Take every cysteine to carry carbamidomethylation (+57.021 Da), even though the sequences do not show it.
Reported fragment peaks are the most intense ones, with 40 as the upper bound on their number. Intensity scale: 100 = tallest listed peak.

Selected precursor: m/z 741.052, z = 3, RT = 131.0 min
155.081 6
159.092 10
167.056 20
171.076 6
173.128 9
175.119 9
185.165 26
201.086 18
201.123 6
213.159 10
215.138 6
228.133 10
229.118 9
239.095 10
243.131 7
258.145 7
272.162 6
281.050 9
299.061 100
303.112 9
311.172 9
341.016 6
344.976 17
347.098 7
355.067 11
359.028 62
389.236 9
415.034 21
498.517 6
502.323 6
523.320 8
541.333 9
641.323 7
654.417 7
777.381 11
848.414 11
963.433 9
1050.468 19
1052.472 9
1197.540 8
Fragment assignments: y3 +LEK = 389.236; y4 +I = 502.323; y6 +CD = 777.381; y7 +A = 848.414; y8 +D = 963.433; y9 +S = 1050.468; y10 +F = 1197.540; b2 +IV = 213.159; b5 +LNT = 541.333; b6 +I = 654.417; y2-H2O = 258.145; b5-H2O = 523.320; a2 = 185.165; internal DAC = 347.098
Best candidate: IVLNTIVAEAFSDACDILEK (high, 99%)
Modifications: only the fixed ones
Chemical formula: C98H161N23O33S
Bonds covered: 10 of 19
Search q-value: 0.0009
Measured neutral mass: 2220.134 Da
Specificity: one end was not made by the enzyme

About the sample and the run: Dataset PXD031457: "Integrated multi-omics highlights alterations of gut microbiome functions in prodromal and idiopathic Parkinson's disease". Protease used: trypsin. The spectra were recorded on Q Exactive HF.